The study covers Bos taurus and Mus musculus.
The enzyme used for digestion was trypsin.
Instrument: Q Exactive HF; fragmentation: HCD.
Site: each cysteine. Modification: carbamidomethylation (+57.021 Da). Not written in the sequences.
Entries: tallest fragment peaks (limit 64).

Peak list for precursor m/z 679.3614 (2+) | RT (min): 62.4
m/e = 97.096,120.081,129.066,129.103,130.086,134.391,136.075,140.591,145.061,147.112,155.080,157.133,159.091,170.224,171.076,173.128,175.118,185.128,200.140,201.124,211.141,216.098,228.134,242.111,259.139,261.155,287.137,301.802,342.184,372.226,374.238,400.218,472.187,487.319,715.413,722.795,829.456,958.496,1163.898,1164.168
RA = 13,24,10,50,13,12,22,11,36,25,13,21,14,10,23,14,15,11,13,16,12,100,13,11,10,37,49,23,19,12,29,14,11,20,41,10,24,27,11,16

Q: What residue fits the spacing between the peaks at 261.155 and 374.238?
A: The residue mass of leucine or isoleucine (L/I) is 113.084, which matches the gap of 113.083.

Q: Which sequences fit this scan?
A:
1) SGAALENPMLLNK: confident, 99%

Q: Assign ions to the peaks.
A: 147.11 = y_1, 261.16 = y_2, 374.24 = y_3, 487.32 = y_4, 715.41 = y_6, 829.46 = y_7, 958.50 = y_8, 145.06 = b_2, 216.10 = b_3, 287.14 = b_4, 400.22 = b_5, 129.10 = y_1-H2O, 130.09 = y_1-NH3, 259.14 = a_4, 129.07 = internal GA, 157.13 = internal AL-CO, 185.13 = internal AL, 200.14 = internal LN-CO, 228.13 = internal LN, 342.18 = internal PML, 472.19 = internal ENPM

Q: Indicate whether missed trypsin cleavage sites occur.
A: There are none.